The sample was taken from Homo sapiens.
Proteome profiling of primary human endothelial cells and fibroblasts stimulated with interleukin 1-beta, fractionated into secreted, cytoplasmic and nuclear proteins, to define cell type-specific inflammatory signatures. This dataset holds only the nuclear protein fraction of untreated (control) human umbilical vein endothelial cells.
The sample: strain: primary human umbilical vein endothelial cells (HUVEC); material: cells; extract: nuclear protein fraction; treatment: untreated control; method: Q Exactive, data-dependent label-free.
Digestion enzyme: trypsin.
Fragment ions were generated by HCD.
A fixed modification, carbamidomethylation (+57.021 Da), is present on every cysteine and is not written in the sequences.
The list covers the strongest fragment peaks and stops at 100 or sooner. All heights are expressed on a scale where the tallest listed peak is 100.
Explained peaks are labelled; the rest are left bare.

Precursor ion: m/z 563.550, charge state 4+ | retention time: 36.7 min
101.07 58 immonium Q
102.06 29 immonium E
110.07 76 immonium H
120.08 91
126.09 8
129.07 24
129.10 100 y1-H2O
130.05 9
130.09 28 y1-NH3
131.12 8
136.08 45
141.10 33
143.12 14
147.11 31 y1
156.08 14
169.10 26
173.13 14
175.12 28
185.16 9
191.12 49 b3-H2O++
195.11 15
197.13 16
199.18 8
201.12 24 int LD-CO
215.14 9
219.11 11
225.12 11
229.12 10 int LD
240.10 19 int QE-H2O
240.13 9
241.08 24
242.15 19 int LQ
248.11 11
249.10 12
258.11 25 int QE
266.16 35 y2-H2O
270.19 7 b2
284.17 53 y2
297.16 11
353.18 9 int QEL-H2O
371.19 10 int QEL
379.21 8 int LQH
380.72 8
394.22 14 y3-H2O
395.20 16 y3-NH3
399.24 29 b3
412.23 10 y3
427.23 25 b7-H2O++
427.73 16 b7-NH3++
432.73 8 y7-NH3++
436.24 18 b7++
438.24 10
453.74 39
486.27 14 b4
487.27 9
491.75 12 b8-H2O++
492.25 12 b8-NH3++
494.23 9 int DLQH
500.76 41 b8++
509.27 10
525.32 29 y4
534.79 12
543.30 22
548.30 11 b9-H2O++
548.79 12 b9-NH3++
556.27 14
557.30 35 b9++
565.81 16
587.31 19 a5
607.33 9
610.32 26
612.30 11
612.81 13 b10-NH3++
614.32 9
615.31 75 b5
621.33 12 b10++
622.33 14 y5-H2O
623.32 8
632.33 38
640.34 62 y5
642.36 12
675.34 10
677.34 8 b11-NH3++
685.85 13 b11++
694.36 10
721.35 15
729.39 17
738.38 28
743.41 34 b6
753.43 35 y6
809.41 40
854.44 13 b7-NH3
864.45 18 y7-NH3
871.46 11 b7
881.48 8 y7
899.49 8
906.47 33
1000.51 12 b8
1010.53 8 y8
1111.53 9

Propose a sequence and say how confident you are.
1. RLESEKQELQEQLDLQHK | 99%

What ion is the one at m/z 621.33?
m/z 621.33 is due to b10++, that is, the first 10 residues (RLESEKQELQ), charge 2+.

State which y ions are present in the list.
y1, y2, y3, y4, y5, y6, y7 and y8.

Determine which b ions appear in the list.
b2, b3, b4, b5, b6, b7, b8, b9, b10 and b11.